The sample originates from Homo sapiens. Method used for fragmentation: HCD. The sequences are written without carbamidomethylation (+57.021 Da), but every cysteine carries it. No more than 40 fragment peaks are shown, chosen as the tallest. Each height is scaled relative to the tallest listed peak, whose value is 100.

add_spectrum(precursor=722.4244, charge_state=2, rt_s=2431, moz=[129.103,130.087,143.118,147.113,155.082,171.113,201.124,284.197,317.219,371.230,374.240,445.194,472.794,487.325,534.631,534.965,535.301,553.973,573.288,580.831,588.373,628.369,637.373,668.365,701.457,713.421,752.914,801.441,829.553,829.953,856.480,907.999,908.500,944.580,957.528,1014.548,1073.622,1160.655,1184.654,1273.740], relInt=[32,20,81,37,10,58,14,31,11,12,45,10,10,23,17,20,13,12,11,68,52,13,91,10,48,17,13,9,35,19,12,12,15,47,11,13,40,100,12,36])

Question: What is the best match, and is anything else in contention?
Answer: {"GILSEDKLTIGGIK": "99%"}

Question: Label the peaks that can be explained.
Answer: y1-H2O (129.103); y1-NH3 (130.087); a2 (143.118); y1 (147.113); b2 (171.113); internal LS (201.124); b3 (284.197); y3 (317.219); b4 (371.230); y4 (374.240); internal LSED (445.194); y9²⁺ (472.794); y5 (487.325); y11²⁺ (580.831); y6 (588.373); y12-H2O²⁺ (628.369); y12²⁺ (637.373); y7 (701.457); precursor-H2O²⁺ (713.421); y8 (829.553); b8 (856.480); y9 (944.580); b9 (957.528); y10 (1073.622); y11 (1160.655); b12 (1184.654); y12 (1273.740)

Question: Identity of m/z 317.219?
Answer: The peak at m/z 317.219 is assigned to y3, which represents the last 3 residues (GIK), charge 1+.

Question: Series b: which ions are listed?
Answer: b2, b3, b4, b8, b9 and b12.